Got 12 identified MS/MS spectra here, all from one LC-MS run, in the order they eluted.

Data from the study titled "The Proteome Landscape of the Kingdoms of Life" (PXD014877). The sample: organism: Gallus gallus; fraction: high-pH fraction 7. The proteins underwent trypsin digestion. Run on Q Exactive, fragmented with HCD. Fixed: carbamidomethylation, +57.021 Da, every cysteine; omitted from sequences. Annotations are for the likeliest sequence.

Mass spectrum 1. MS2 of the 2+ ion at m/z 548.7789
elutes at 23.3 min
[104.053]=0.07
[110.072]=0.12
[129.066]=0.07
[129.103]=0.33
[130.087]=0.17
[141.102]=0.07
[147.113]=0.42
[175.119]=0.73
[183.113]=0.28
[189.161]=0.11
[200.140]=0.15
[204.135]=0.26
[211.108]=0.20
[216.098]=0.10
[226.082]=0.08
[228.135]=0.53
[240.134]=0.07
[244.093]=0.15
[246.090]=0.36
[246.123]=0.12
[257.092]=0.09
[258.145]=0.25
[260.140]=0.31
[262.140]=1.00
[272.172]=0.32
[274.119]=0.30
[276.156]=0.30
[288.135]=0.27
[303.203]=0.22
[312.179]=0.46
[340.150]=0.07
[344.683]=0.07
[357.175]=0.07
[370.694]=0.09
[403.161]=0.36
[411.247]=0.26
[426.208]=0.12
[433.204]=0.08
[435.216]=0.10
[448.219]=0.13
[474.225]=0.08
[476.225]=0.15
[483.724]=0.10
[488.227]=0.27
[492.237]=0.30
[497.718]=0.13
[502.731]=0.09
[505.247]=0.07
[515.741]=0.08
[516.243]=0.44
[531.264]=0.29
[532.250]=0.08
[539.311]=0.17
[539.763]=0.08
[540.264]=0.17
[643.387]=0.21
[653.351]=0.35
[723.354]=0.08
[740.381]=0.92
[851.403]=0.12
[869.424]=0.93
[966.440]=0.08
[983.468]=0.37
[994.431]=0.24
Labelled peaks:
y7: 869.424
y6: 740.381
y1: 175.119
b2: 228.135
y2: 312.179
y8: 983.468
y5: 653.351
y8++: 492.237
y3: 411.247
b2-NH3: 211.108
parent-NH3++: 540.264
y4: 539.311
internal NE: 244.093
a2: 200.140
y7-H2O++: 426.208
imm H: 110.072
y8-NH3++: 483.724
y7++: 435.216
internal NE-CO: 216.098
y6++: 370.694
internal NE-H2O: 226.082
y6-NH3: 723.354
y8-NH3: 966.440
b3-NH3: 340.150
b3: 357.175
Candidate sequences:
  LNESNQVHR (prob. 99%)
Mass error: +1.0 ppm
Matched intensity: 44%
Order taken from the database: none

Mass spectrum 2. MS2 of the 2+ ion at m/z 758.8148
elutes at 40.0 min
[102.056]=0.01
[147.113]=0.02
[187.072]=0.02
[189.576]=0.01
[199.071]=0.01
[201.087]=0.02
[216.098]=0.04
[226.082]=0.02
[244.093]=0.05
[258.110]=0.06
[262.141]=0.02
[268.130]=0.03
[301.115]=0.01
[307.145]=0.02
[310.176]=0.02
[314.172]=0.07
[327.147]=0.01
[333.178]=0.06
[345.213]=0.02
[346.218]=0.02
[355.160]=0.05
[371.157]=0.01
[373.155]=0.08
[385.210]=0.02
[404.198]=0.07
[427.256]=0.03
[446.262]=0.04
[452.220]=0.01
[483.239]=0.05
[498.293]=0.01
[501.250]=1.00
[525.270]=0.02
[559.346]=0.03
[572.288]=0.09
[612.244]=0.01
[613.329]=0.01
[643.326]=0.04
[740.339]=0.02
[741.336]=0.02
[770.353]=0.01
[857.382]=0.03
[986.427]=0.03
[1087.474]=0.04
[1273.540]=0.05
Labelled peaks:
b2: 244.093
y11: 1273.540
a2: 216.098
y9: 1087.474
y7: 857.382
y8: 986.427
b2-H2O: 226.082
y4: 525.270
y1: 147.113
y2: 310.176
imm E: 102.056
b3: 301.115
y6: 770.353
Candidate sequences:
  NEGETESNMSQYK (prob. 90%)
Mass error: +0.2 ppm
Matched intensity: 15%
Source protein: Mitochondrial ribosomal protein S35 (MRPS35, A0A1D5P7Q3)
Order taken from the database: N1-E2, N8-M9, S10-Q11

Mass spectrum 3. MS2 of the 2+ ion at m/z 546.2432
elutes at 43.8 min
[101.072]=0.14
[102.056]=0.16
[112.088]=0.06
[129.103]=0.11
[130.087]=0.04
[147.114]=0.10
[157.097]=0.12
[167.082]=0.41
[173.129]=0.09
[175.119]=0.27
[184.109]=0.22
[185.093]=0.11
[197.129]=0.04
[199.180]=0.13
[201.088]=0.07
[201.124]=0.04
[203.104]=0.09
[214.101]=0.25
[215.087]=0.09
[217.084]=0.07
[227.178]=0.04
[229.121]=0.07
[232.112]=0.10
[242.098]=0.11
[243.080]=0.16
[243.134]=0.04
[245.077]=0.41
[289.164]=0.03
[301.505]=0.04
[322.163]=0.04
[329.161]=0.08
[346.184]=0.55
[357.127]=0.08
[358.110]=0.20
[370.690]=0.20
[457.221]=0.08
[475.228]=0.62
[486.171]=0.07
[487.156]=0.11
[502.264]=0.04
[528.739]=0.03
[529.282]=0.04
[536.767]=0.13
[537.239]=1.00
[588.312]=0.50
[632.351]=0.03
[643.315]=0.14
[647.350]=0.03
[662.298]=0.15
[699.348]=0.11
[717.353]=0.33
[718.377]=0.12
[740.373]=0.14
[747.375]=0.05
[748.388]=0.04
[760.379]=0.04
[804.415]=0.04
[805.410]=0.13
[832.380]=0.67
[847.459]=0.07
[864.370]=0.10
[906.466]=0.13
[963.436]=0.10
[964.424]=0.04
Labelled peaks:
parent-H2O++: 537.239
y7: 832.380
y4: 475.228
y3: 346.184
y5: 588.312
internal DE: 245.077
y6: 717.353
y1: 175.119
b3-NH3: 358.110
imm E: 102.056
b2-NH3: 243.080
a1: 101.072
b4-NH3: 487.156
b2-H2O: 242.098
y6-H2O: 699.348
a2: 232.112
b3-H2O: 357.127
y3-NH3: 329.161
y4-H2O: 457.221
internal DE-CO: 217.084
b4-H2O: 486.171
imm R-NH3: 112.088
internal EL: 243.134
y2: 289.164
Candidate sequences:
  QMDELEGNR (prob. 99%)
Mass error: +0.5 ppm
Matched intensity: 61%
Source protein: Telomere-associated protein RIF1 (RIF1, E1C2U2)
Order taken from the database: Q1-M2

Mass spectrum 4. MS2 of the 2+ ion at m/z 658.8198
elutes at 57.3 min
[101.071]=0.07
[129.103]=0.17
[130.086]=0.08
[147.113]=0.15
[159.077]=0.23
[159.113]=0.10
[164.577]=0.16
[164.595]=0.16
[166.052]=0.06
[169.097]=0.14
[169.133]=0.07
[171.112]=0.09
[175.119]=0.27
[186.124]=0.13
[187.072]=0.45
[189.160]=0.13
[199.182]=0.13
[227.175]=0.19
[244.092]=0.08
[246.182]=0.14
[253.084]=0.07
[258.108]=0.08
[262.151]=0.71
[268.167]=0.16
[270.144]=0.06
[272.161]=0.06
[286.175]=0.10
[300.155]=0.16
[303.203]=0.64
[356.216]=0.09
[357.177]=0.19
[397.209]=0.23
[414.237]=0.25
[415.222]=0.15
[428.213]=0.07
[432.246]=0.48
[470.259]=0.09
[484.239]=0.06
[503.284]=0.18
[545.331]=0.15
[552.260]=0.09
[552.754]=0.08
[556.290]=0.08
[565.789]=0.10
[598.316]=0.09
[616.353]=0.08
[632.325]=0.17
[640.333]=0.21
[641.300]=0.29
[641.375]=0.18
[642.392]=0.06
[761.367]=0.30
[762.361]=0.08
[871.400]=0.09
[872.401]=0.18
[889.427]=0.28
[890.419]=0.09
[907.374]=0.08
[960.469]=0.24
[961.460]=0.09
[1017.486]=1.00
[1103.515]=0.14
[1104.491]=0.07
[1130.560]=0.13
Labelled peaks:
y10: 1017.486
y4: 432.246
b2: 187.072
y7: 761.367
y8: 889.427
y4-H2O: 414.237
y9: 960.469
a2: 159.077
b4: 357.177
y5: 503.284
y8-NH3: 872.401
y6: 632.325
y1-H2O: 129.103
b3: 300.155
y4-NH3: 415.222
y1: 147.113
y2: 246.182
y11++: 565.789
internal LG: 171.112
internal QE: 258.108
y1-NH3: 130.086
b5: 428.213
imm Q: 101.071
a3: 272.161
Candidate sequences:
  DALGAQEEAGEVK (prob. 99%)
Mass error: -0.4 ppm
Matched intensity: 47%
Source protein: asparagine--tRNA ligase (NARS2, A0A8V0XAQ5)
Order taken from the database: D1-A2, G10-E11

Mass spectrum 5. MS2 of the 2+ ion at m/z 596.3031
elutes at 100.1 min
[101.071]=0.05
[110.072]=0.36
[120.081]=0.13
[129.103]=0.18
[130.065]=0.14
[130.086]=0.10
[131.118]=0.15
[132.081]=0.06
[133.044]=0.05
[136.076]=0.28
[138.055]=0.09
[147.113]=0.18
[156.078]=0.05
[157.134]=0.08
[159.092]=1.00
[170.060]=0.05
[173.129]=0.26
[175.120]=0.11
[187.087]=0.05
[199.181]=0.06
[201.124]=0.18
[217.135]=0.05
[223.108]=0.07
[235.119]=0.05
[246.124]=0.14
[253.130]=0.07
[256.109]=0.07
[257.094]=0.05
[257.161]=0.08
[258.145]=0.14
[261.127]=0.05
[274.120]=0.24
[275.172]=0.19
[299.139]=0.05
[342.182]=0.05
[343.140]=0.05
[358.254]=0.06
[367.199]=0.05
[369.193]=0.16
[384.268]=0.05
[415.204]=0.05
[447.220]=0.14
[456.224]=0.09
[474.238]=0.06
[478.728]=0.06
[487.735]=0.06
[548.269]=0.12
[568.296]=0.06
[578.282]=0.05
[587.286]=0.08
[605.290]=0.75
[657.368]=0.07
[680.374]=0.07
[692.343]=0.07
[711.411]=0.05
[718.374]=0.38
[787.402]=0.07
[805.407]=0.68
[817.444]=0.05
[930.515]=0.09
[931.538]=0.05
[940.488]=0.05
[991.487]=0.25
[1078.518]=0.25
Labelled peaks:
imm W: 159.092
y6: 605.290
y8: 805.407
y7: 718.374
a2: 173.129
y9: 991.487
y10: 1078.518
internal SW: 274.120
y2: 275.172
y1-H2O: 129.103
y1: 147.113
b2: 201.124
b3-H2O: 369.193
y4: 447.220
internal SW-CO: 246.124
y2-NH3: 258.145
y5: 548.269
y1-NH3: 130.086
b4-H2O: 456.224
y2-H2O: 257.161
y6-H2O: 587.286
internal SW-H2O: 256.109
y8-H2O: 787.402
y9-NH3++: 487.735
b4: 474.238
imm Q: 101.071
Candidate sequences:
  LSWSLGTGDQK (prob. 99%)
Mass error: -1.3 ppm
Matched intensity: 66%
Source protein: tRNA splicing endonuclease subunit 54 (TSEN54, A0A8V1AEY4)
Order taken from the database: G8-D9

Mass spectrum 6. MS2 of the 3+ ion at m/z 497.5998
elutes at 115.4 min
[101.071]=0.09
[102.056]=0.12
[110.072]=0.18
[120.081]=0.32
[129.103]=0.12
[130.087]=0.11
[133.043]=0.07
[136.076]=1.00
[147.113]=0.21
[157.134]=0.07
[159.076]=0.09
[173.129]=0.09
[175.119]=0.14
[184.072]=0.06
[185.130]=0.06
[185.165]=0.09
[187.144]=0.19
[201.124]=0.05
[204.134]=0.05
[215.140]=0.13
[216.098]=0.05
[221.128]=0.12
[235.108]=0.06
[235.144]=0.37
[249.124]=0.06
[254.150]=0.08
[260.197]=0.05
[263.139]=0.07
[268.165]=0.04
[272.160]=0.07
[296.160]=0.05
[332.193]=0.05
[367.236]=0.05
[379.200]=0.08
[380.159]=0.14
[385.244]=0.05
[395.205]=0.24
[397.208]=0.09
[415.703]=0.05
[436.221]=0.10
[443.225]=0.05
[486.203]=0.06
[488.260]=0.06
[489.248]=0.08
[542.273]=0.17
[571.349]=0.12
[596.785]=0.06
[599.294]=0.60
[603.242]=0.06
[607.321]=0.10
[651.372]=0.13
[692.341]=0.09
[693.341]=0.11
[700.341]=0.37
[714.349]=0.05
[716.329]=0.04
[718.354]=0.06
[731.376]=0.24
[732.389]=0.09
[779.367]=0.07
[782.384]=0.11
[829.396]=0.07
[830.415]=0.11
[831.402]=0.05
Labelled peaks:
imm F: 120.081
y1: 147.113
y1-H2O: 129.103
imm E: 102.056
y1-NH3: 130.087
y5: 607.321
imm Q: 101.071
b3-H2O: 254.150
a2: 157.134
b3: 272.160
b2: 185.130
y6-NH3: 718.354
y3: 332.193
b4: 385.244
y4-NH3: 443.225
y2: 204.134
b4-H2O: 367.236
Candidate sequences:
  IASILEEQFQQGK (prob. 99%)
Mass error: -0.1 ppm
Matched intensity: 21%
Order taken from the database: I1-A2, L5-Q8, F9-Q10

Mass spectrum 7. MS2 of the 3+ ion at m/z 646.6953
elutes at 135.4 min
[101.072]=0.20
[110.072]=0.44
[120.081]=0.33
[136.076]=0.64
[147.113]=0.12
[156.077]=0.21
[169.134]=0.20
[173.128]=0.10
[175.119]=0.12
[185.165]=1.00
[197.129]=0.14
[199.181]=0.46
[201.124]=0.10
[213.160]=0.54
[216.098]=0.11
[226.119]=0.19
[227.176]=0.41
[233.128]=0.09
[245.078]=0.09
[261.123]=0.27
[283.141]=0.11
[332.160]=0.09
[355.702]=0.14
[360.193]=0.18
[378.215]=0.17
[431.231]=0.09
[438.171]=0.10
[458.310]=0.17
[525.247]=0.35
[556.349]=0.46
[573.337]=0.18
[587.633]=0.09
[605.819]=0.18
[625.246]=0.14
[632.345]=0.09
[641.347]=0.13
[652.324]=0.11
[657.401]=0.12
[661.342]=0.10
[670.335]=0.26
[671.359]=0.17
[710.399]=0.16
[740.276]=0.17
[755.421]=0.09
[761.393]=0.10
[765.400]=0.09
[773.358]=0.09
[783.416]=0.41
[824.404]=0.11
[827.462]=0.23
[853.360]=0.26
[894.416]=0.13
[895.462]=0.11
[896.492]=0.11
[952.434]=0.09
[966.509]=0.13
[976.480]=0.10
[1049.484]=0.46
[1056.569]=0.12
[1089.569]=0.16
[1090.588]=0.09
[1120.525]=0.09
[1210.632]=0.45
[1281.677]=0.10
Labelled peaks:
imm Y: 136.076
y5: 556.349
a2: 199.181
b2: 227.176
y8: 827.462
imm Q: 101.072
internal PYV: 360.193
y6: 671.359
y12++: 641.347
b6: 657.401
y1: 147.113
y10: 1056.569
y12: 1281.677
y12-H2O++: 632.345
internal APY: 332.160
internal APYV: 431.231
Candidate sequences:
  LLAPYVPQTQGVDPALQK (prob. 90%)
Mass error: +1.0 ppm
Matched intensity: 28%
Source protein: Disco interacting B (DIP2B, A0A3Q2U035)
Order taken from the database: A3-V6, P7-Q8, T9-Q10, G11-V12, P14-Q17

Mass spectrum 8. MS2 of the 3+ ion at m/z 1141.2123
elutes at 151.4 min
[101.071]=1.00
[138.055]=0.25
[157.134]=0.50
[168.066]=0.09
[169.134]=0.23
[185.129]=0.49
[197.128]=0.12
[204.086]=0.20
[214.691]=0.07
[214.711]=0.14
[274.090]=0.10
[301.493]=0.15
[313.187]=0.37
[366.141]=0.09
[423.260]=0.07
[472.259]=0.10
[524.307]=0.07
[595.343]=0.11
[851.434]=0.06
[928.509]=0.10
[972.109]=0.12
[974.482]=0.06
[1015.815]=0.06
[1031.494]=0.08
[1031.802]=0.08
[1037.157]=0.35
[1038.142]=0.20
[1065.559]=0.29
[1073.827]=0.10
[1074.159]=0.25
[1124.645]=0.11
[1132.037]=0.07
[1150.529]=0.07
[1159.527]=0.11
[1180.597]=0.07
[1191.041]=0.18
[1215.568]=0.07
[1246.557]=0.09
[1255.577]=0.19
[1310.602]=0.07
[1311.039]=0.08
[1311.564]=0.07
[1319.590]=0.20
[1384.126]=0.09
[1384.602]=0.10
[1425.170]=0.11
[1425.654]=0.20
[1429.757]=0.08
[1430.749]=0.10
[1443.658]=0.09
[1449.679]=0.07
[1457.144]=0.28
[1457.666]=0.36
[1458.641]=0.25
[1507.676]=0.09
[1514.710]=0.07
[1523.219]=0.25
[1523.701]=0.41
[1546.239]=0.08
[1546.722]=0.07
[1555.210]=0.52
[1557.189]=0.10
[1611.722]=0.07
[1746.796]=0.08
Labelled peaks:
imm Q: 101.071
y26++: 1555.210
a2: 157.134
b2: 185.129
b3: 313.187
b13-H2O: 1457.666
y9: 1065.559
y24++: 1457.144
b13-NH3: 1458.641
y26-CH4SO++: 1523.219
internal PV-CO: 169.134
y22++: 1319.590
y20++: 1191.041
internal PV: 197.128
y5: 595.343
y8: 928.509
y21-NH3++: 1246.557
y14: 1746.796
y26-H2O++: 1546.239
y10: 1180.597
y26-NH3++: 1546.722
y22-H2O++: 1310.602
y4: 524.307
y3: 423.260
b25++: 1449.679
Candidate sequences:
  ALQPVFQEQGM[+15.9949]TETVHNWEDHGYLATYIK (prob. 90%)
Mass error: +1.9 ppm
Matched intensity: 55%
Order taken from the database: A1-L2, P4-V5, F6-Q7, E8-Q9, G10-V15, H16-E19, G22-L24, Y27-K29

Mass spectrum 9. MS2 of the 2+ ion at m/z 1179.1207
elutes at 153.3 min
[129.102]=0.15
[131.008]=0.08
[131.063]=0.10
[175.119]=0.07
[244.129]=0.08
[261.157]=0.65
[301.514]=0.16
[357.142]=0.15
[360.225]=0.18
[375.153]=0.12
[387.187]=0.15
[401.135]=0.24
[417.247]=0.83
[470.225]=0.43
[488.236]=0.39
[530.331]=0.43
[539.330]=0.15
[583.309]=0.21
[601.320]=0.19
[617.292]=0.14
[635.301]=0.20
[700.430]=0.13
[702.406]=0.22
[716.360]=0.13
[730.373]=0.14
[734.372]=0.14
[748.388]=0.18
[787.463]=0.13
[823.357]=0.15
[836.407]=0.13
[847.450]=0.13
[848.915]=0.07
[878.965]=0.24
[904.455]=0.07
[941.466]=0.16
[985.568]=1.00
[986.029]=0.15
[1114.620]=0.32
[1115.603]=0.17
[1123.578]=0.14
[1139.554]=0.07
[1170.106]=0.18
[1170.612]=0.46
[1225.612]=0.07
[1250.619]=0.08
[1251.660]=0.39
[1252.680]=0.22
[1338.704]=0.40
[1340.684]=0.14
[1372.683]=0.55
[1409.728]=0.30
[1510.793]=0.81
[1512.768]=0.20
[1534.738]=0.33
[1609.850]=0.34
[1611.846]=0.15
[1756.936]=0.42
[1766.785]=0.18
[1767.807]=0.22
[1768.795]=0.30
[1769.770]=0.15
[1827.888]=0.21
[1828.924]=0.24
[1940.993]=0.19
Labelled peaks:
y10: 985.568
y4: 417.247
y15: 1510.793
y2: 261.157
b13: 1372.683
parent-NH3++: 1170.612
b5-H2O: 470.225
y5: 530.331
y17: 1756.936
y13: 1338.704
b5: 488.236
y12: 1251.660
y16: 1609.850
y11: 1114.620
y14: 1409.728
y17++: 878.965
b6-H2O: 583.309
b18: 1827.888
b6: 601.320
b19: 1940.993
y3: 360.225
b7: 748.388
parent-H2O++: 1170.106
y1-H2O: 129.102
b4: 387.187
y19++: 986.029
b7-H2O: 730.373
y7: 700.430
y8: 787.463
b8: 847.450
internal SADT: 375.153
y2-NH3: 244.129
b12-H2O: 1225.612
b17-H2O++: 848.915
Candidate sequences:
  ISADTIFVTASHEPTSGIIGVNK (prob. 99%)
Mass error: -0.3 ppm
Matched intensity: 69%
Source protein: Clathrin heavy chain (CLTCL1, A0A8V1A986)
Order taken from the database: I1-D4, P14-T15, G17-I18, N22-K23

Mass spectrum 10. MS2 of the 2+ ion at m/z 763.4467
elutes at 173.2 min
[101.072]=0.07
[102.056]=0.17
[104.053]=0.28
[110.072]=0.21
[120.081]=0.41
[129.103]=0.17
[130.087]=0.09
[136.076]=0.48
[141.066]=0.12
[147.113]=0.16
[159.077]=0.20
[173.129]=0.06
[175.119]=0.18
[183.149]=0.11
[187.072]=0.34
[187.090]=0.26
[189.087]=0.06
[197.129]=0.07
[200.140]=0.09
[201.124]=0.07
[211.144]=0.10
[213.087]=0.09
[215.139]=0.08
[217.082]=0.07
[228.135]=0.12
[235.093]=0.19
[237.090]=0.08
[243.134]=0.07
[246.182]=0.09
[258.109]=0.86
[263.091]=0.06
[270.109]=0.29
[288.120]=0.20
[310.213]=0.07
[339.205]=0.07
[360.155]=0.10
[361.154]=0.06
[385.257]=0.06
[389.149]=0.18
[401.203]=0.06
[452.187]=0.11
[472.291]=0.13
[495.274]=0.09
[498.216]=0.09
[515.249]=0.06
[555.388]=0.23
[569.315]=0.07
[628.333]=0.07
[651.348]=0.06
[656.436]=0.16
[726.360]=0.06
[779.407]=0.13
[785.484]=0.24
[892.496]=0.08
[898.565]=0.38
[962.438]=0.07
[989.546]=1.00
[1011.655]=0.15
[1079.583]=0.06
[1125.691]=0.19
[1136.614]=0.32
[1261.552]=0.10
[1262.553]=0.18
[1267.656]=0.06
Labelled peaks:
y8: 898.565
b3-H2O: 270.109
y7: 785.484
y5: 555.388
b2: 159.077
b3: 288.120
y10: 1125.691
y1-H2O: 129.103
imm E: 102.056
y6: 656.436
y1: 147.113
y9: 1011.655
b2-H2O: 141.066
y1-NH3: 130.087
y2: 246.182
b5-NH3: 498.216
b6: 628.333
internal PLV: 310.213
b4: 401.203
b5: 515.249
Candidate sequences:
  ASELNLLETPLVVK (prob. 99%)
Mass error: +1.7 ppm
Matched intensity: 30%
Source protein: AT-hook containing transcription factor 1 (AHCTF1, A0A8V0Y5R2)
Order taken from the database: A1-S2, P10-V12

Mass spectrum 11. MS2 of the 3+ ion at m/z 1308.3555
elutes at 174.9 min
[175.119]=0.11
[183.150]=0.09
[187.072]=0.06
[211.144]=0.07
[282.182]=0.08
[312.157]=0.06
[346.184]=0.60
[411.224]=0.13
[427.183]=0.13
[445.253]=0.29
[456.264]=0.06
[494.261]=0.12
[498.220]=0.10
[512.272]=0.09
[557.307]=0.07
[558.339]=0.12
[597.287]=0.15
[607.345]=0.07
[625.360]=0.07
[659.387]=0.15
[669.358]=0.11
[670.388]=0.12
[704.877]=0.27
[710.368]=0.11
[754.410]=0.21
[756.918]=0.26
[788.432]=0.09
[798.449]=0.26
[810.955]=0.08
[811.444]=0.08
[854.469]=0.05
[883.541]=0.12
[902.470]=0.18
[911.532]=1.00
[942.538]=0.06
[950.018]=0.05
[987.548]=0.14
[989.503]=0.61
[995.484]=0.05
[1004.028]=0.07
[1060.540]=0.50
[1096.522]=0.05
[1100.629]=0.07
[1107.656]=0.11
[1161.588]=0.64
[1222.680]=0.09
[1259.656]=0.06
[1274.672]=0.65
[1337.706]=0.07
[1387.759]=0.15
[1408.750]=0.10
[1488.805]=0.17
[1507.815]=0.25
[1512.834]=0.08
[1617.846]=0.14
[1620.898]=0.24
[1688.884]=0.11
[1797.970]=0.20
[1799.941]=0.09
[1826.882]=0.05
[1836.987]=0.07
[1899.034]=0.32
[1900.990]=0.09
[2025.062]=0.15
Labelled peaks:
b8: 911.532
y12: 1274.672
y11: 1161.588
y9: 989.503
y3: 346.184
y10: 1060.540
y18: 1899.034
y4: 445.253
b13++: 704.877
b7: 798.449
b14: 1507.815
b15: 1620.898
b14++: 754.410
y8: 902.470
y14: 1488.805
y6: 659.387
internal PVDDAV: 597.287
y13: 1387.759
b19: 2025.062
y15: 1617.846
internal PVDD: 427.183
internal PIAE: 411.224
b6: 670.388
y5: 558.339
a8: 883.541
y16: 1688.884
b10: 1107.656
y1: 175.119
b12++: 669.358
internal PVDDA: 498.220
b13: 1408.750
b11: 1222.680
internal PIAET: 512.272
internal LP-CO: 183.150
y7: 788.432
b15++: 810.955
internal PIA: 282.182
b17: 1836.987
b12: 1337.706
b19-H2O++: 1004.028
internal LP: 211.144
internal PIAETI: 625.360
b5: 557.307
internal PVD: 312.157
b24-H2O++: 1259.656
internal DA: 187.072
y18++: 950.018
b16++: 854.469
Candidate sequences:
  RVEATLQLPVDDAVISESTPIAETILTASNETLVGNR (prob. 99%)
Mass error: -2.3 ppm
Matched intensity: 86%
Order taken from the database: R1-T5, P9-V10, S18-T19, P20-I21, G35-N36

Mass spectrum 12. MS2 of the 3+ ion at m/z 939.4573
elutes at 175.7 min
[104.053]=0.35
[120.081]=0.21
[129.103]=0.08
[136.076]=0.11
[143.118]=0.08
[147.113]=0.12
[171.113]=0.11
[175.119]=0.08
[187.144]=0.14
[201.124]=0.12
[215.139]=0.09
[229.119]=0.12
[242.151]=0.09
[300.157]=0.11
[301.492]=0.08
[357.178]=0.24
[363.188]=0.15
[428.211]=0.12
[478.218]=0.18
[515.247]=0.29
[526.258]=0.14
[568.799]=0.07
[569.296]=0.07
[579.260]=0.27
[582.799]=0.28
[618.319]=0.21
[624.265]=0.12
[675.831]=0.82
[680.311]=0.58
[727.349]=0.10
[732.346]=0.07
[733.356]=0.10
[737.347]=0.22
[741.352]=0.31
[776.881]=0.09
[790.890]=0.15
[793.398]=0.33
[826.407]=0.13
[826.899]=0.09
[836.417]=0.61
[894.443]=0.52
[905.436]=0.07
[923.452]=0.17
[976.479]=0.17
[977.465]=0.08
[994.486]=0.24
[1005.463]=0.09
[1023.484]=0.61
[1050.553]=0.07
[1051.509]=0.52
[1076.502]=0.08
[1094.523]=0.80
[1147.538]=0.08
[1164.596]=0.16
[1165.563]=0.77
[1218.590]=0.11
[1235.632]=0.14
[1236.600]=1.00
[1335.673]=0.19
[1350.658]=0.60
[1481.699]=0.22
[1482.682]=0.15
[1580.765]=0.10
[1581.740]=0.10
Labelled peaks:
y12: 1236.600
b13++: 675.831
y10: 1094.523
y11: 1165.563
b7: 836.417
y9: 1023.484
b13: 1350.658
y6: 680.311
b10: 1051.509
y8: 894.443
imm M: 104.053
y7: 793.398
b14++: 741.352
b11++: 582.799
y5: 579.260
internal GLAD: 357.178
b9: 994.486
b14: 1481.699
b6: 737.347
b12++: 618.319
y13: 1335.673
y4: 478.218
b9-H2O: 976.479
b8: 923.452
b11: 1164.596
y3: 363.188
b15++: 790.890
b10++: 526.258
b12: 1235.632
internal TI-CO: 187.144
b16++: 826.407
a2: 201.124
b5: 624.265
b2: 229.119
y1: 147.113
internal GL: 171.113
internal LAD: 300.157
y12-H2O: 1218.590
b15: 1580.765
y15: 1581.740
y16++: 826.899
internal AGL: 242.151
internal TI: 215.139
y1-H2O: 129.103
internal GL-CO: 143.118
b8-H2O: 905.436
b14-H2O++: 732.346
Candidate sequences:
  DLEEHIVSAGLADMVAAAETITTDSEK (prob. 99%)
Mass error: +2.4 ppm
Matched intensity: 87%
Source protein: Cullin-5 (CUL5, A0A8V0XKY0)
Order taken from the database: D1-L2, E3-H5, S25-E26